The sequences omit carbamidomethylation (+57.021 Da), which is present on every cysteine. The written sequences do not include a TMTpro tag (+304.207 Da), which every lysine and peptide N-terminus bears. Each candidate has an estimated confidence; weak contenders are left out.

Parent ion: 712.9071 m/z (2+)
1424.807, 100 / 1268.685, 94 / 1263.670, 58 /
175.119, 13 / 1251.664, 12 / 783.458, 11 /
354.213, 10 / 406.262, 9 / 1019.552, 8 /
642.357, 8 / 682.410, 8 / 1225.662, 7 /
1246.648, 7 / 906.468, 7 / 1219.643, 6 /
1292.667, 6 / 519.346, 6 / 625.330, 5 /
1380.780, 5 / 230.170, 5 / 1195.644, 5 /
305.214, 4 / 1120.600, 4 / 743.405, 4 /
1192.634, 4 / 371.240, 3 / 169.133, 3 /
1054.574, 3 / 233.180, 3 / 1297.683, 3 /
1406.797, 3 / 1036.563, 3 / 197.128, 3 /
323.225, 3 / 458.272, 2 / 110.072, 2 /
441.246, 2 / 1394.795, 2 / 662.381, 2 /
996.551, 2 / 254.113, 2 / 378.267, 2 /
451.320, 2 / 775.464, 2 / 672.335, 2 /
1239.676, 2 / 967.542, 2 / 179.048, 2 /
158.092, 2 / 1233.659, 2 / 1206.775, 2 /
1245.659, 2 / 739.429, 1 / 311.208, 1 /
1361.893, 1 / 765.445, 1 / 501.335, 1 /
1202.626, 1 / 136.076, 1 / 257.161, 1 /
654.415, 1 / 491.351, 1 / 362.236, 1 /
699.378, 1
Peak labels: 175.119 y1, 371.240 y3, 458.272 y4, 642.357 y6, 743.405 y7, 906.468 y8, 1019.552 y9, 406.262 b1, 519.346 b2, 682.410 b3, 783.458 b4, 967.542 b6, 1054.574 b7, 158.092 y1-NH3, 257.161 y2-NH3, 354.213 y3-NH3, 441.246 y4-NH3, 625.330 y6-NH3, 501.335 b2-H2O, 765.445 b4-H2O, 1036.563 b7-H2O, 378.267 a1, 491.351 a2, 654.415 a3, 1424.807 precursor, 136.076 imm Y, 305.214 intact tag
Candidates, best first: {"TIYTPSSPVR": "99%"}
Modifications: only the fixed ones
Molecular formula: C58[13C]7H106N14[15N]2O19
Mass error: +0.1 ppm
Cleavages seen: 7 of 9
Protein: Complement C3 (C3, A0A9F2KVZ1)
Species: Python bivittatus

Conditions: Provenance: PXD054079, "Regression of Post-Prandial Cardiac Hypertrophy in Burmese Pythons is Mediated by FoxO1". Species of origin: Python bivittatus. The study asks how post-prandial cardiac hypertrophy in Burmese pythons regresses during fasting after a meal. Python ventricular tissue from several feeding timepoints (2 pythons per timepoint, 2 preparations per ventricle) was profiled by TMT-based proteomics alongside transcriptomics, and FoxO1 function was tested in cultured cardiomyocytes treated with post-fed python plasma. Conditions of this sample: material: heart ventricle tissue; mixed: pooled feeding timepoints (TMT multiplex). Digest: trypsin. Spectra were acquired on Q Exactive HF-X. Fragment m/z values are singly charged equivalents where a charge could be assigned, and as recorded otherwise.